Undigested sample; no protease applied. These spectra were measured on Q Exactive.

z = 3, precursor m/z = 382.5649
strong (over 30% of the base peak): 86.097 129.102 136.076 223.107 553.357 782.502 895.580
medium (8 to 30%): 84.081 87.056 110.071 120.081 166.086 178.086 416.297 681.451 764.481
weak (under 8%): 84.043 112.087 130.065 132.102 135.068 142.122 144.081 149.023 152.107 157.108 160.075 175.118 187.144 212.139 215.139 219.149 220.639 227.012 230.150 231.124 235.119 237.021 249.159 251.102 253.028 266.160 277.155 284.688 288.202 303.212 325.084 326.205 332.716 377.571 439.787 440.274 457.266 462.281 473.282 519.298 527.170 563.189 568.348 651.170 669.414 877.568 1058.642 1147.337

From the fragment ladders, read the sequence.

The neutral mass is 1144.673 Da for the 3+ precursor at m/z 382.5649.

y series, reading in from the C-terminus, initial value water plus a proton (19.018):
y1 132.102: +113.084 = L/I
y2 288.202: +156.100 = R
y3 416.297: +128.095 = K
y4 553.357: +137.060 = H
y5 681.451: +128.094 = K
y6 782.502: +101.051 = T
y7 895.580: +113.078 = L/I
y8 1058.642: +163.062 = Y
Gap between the last y ion and the whole peptide (MH+): 87.04 = S

For the matched peptide, SYLTKHKRI, the calculated mass is 1144.672 Da. The ladders do not distinguish L from I.

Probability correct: 99%
What each peak is: 84.08 -> immonium K-NH3, 86.10 -> immonium L/I, 110.07 -> immonium H, 112.09 -> immonium R-NH3, 132.10 -> y1, 136.08 -> immonium Y, 187.14 -> LT-CO internal, 212.14 -> TK-H2O internal, 215.14 -> LT internal, 223.11 -> a2, 230.15 -> TK internal, 249.16 -> YL-CO internal, 251.10 -> b2, 266.16 -> KH internal, 277.16 -> YL internal, 288.20 -> y2, 332.72 -> y5-NH3 2+, 416.30 -> y3, 553.36 -> y4, 681.45 -> y5, 764.48 -> y6-H2O, 782.50 -> y6, 877.57 -> y7-H2O, 895.58 -> y7, 1058.64 -> y8